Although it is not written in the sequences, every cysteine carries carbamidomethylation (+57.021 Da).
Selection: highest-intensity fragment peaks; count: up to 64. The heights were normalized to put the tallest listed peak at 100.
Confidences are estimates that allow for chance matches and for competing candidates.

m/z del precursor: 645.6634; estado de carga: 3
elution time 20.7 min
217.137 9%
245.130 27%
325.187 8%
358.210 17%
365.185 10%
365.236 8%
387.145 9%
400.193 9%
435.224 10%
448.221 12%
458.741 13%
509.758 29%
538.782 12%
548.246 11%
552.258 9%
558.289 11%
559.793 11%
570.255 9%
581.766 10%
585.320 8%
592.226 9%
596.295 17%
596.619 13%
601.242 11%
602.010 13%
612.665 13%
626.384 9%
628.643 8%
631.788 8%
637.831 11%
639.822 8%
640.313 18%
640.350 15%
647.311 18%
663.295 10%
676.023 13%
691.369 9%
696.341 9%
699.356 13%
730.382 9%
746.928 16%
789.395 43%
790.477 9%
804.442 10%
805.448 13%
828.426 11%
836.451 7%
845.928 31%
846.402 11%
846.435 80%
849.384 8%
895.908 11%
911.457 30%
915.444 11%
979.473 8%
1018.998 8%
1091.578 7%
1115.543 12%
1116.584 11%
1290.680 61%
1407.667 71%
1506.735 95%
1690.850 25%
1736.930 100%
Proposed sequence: LMLAVEYVTSHVDSATAK
P(correct): 99%
Modified residues: none; Source protein: Alginate export domain-containing protein (Amuc_0227, B2UMC1); Location: 381-398; Taxon: Akkermansia muciniphila
Peak assignments: {"y7": 691.369, "y8": 828.426, "y9": 915.444, "y11": 1115.543, "y11²⁺": 558.289, "y12²⁺": 639.822, "y13": 1407.667, "y14": 1506.735, "y15²⁺": 789.395, "y16": 1690.850, "y16²⁺": 845.928, "y17²⁺": 911.457, "b2": 245.130, "b3": 358.210, "a2": 217.137}

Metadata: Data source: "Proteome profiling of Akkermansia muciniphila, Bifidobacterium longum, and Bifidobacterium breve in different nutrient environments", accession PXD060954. Species of origin: Akkermansia muciniphila ATCC BAA-835. Recorded for this sample: strain: ATCC BAA-835; treatment: monoculture; medium: BHI base medium; material: cell pellet; time: 24 h. The peptides result from digestion with trypsin. Note that the instrument was timsTOF Pro.